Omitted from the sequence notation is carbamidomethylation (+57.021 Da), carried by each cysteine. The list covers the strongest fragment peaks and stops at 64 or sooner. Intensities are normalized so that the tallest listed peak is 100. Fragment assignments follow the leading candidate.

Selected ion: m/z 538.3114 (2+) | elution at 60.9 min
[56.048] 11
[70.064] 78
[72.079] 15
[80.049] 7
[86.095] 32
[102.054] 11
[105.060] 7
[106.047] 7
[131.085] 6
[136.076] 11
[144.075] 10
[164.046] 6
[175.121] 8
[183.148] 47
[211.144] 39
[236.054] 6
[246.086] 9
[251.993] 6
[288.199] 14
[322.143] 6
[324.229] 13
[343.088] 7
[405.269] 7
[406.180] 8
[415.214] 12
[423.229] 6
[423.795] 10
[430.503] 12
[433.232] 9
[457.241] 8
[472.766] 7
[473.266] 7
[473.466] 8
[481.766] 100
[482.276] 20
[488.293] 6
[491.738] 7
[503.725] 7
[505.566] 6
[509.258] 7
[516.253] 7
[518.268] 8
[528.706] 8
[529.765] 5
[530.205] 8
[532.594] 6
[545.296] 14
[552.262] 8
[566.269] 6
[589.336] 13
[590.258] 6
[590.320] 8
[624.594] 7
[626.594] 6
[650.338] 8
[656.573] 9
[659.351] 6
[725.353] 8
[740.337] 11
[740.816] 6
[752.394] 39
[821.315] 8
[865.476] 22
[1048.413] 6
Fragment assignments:
175.121 y1
288.199 y2
589.336 y5
752.394 y6
865.476 y7
481.766 y8++
211.144 b2
324.229 b3
472.766 y8-H2O++
183.148 a2
70.064 Imm-P
86.095 Imm-L/I
102.054 Imm-E
136.076 Imm-Y
473.266 y8-H2O++ iso1
Best hit: LPLYTAELR
Confidence in the match: very strong
PTMs: none
Elemental formula: C50H82N12O14
Theoretical neutral mass: 1074.6073 Da
Precursor error: +0.8 ppm
Intensity explained: 53%
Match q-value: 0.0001
Organism: Haloferax mediterranei
Measured neutral mass: 1074.608 Da
Order taken from the database: T5-E7

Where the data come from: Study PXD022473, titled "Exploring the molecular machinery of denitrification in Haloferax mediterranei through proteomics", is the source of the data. Sample organism: Haloferax mediterranei ATCC 33500. Sample conditions: strain: R-4 (ATCC 33500); material: membrane fraction (detergent micelles); genotype: wild type; treatment: anaerobic with 50 mM nitrate (denitrifying); time: 6 days anaerobic incubation; medium: 20% salt water with 0.5% yeast extract; extract: Triton X-100 solubilised membrane proteins; method: reversed-phase peptide LC, positive ESI QTOF, Auto MS/MS. enzyme=trypsin. Note that fragmentation was by CID.